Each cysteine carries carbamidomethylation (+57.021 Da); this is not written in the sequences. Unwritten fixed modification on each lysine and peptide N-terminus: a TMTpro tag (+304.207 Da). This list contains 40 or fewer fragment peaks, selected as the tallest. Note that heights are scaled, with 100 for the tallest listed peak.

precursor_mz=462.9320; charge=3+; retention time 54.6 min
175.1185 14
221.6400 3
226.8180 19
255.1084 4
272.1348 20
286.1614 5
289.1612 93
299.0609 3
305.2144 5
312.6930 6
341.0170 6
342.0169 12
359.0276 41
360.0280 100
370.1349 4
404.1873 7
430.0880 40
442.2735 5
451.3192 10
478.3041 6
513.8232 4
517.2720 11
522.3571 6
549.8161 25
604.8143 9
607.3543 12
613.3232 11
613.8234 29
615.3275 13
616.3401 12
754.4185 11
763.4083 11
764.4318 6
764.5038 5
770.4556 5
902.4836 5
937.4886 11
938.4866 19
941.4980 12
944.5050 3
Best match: YRFVIDNR
How sure: confident
Precursor error: +0.1 ppm; Bond coverage: 6 of 7; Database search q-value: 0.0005; Measured neutral mass: 1385.774 Da
Peak annotations: {"175.1185": "y(1)+", "272.1348": "y(2)-NH3+", "289.1612": "y(2)+", "305.2144": "whole tag", "312.6930": "b(2)++", "404.1873": "y(3)+", "517.2720": "y(4)+", "549.8161": "b(6)++", "607.3543": "b(2)-NH3+", "616.3401": "y(5)+", "754.4185": "b(3)-NH3+", "763.4083": "y(6)+", "902.4836": "y(7)-NH3+"}

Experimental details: Protease for the digest: trypsin. Instrument for these spectra: Orbitrap Fusion Lumos.